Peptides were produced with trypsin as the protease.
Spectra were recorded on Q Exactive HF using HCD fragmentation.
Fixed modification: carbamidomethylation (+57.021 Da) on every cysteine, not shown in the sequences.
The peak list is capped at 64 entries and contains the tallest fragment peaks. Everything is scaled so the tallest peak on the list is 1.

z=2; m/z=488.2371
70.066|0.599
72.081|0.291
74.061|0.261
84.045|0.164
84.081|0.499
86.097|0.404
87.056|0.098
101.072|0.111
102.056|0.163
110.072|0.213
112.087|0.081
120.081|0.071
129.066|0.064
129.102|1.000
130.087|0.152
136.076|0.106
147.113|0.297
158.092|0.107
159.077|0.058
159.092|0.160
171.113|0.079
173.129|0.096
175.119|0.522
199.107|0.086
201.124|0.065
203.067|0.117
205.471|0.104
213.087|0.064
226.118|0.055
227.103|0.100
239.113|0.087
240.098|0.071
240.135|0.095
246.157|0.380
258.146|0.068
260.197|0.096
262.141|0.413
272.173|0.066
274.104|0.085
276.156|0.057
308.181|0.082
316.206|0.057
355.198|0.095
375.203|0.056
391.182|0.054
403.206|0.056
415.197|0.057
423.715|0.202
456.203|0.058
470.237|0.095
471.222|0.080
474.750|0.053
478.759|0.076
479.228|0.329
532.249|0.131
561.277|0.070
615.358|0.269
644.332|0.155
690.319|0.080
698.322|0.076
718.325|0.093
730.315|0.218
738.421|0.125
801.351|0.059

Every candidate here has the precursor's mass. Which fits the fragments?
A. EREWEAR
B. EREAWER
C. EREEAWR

Best fit: A
Matched b and y ions per candidate: 9 for A, 6 for B and 6 for C.

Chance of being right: 99%
What each peak is:
84.05 immonium E-H2O
102.06 a1
112.09 immonium R-NH3
158.09 y1-NH3
159.09 immonium W
175.12 y1
246.16 y2
375.20 y3
415.20 b3
423.72 y6 2+
479.23 precursor-H2O 2+
561.28 y4
690.32 y5
730.32 b5
801.35 b6